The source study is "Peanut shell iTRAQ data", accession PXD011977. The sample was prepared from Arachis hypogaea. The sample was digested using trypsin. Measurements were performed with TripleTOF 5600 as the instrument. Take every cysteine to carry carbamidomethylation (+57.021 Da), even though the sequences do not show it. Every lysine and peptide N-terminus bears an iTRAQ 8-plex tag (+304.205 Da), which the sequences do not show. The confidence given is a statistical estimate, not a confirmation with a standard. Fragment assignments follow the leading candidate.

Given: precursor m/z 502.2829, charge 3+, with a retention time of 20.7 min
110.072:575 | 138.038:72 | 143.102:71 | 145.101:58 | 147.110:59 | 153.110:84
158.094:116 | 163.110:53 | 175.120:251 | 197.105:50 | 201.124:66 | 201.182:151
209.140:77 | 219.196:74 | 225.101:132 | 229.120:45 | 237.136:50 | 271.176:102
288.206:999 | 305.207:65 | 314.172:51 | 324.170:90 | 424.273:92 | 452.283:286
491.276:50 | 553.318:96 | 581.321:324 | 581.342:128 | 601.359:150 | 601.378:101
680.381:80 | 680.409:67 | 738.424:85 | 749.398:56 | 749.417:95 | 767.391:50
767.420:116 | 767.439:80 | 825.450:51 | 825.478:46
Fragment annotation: 175.120 -> y1; 288.206 -> y2; 601.359 -> y5; 738.424 -> y6; 825.450 -> y7; 452.283 -> b1; 581.321 -> b2; 680.381 -> b3; 767.420 -> b4; 158.094 -> y1-NH3; 271.176 -> y2-NH3; 749.417 -> b4-H2O; 553.318 -> a2; 209.140 -> int. HV-CO; 237.136 -> int. HV; 314.172 -> int. VVD; 110.072 -> imm. H
Best hit: FEVSHVVDLR, 0.99
PTMs: only the fixed ones
Chemical formula: C61[13C]7H109N18[15N]O19
Calculated mass: 1503.8352 Da
Error: -5.5 ppm
Intensity explained: 67%
Precursor neutral mass: 1503.827 Da